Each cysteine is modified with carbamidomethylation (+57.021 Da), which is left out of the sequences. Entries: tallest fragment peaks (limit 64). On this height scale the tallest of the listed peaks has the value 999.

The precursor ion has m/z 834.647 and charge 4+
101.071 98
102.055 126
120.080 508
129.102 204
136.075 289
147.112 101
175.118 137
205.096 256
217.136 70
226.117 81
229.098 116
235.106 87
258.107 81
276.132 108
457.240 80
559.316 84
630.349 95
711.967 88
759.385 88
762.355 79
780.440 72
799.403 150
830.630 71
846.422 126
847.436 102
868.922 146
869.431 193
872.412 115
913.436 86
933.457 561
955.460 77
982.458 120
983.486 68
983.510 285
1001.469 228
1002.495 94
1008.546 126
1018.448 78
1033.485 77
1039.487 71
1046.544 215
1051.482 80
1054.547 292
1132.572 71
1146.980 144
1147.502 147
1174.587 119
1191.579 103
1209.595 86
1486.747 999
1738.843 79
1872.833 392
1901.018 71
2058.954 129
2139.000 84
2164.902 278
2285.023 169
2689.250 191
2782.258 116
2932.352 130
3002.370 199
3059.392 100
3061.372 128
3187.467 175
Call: FGAEELFKEPEGEEQEPQEMDIDEILKR (90%)
PTMs: none
Molecular formula: C145H223N35O53S
Matched intensity: 30%
Backbone bonds with an ion: 8 of 27
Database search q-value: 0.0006
From protein: Chromodomain-helicase-DNA-binding protein 1 (CHD1, O14646)
Position in protein: 971-998
Measured neutral mass: 3334.559 Da
Peaks accounted for: [(101.071, "imm. Q"), (102.055, "imm. E"), (120.080, "imm. F"), (175.118, "y1"), (205.096, "b2"), (258.107, "int. GAE"), (276.132, "b3"), (762.355, "y19 3+"), (1001.469, "y16 2+"), (1033.485, "b9-H2O"), (1486.747, "y12"), (2058.954, "y17"), (2689.250, "y22")]

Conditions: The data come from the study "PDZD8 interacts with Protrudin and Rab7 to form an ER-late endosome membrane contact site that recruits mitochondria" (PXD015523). Sample species: Homo sapiens. Sample conditions: strain: HCT116; material: cells; treatment: DSP crosslinking; extract: immunoprecipitation, on-bead tryptic digest. Digested with trypsin. Acquisition instrument: Q Exactive Plus. Peaks come from MaxQuant's processed lists, in which most multiply charged fragments are given as 1+.